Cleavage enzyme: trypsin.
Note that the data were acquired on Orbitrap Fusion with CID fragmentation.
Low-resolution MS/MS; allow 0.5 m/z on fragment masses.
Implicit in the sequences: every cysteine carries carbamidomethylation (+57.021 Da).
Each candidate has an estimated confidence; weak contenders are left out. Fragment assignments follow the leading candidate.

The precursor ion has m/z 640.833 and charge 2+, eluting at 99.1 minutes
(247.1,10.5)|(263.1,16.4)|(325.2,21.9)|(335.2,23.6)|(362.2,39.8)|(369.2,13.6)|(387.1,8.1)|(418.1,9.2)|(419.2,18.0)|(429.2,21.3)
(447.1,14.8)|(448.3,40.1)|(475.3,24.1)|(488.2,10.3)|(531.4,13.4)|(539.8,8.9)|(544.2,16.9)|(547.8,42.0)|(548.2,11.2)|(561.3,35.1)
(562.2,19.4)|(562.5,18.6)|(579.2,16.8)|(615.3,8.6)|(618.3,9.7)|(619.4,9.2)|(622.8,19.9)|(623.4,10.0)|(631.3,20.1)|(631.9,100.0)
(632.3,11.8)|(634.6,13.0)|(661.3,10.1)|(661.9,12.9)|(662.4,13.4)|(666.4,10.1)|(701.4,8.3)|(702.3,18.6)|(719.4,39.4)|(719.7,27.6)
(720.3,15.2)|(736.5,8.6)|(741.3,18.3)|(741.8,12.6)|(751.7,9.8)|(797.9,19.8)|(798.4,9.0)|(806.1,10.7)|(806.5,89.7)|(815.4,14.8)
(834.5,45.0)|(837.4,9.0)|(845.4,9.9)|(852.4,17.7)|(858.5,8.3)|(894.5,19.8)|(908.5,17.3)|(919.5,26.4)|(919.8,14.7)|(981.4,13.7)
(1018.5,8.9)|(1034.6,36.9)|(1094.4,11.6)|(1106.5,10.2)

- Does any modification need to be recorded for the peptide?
  No, nothing to report.

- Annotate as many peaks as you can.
  631.9 precursor-H2O 2+ | 806.5 y(7) | 448.3 y(3) | 362.2 b(3) | 719.4 y(6) | 561.3 y(4) | 919.5 y(8) | 475.3 b(4) | 335.2 y(2) | 702.3 b(7)-H2O or y(6)-NH3 | 544.2 b(5)-H2O | 263.1 b(2) | 815.4 b(8)-H2O | 662.4 y(5) | 1018.5 y(9) | 701.4 y(6)-H2O

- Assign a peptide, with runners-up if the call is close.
  FDVLSGTILCR 0.99

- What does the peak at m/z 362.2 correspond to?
  Ion: b(3). m/z: 362.2. Corresponds to the first 3 residues (FDV), charge 1+.

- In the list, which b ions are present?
  b2, b3 and b4.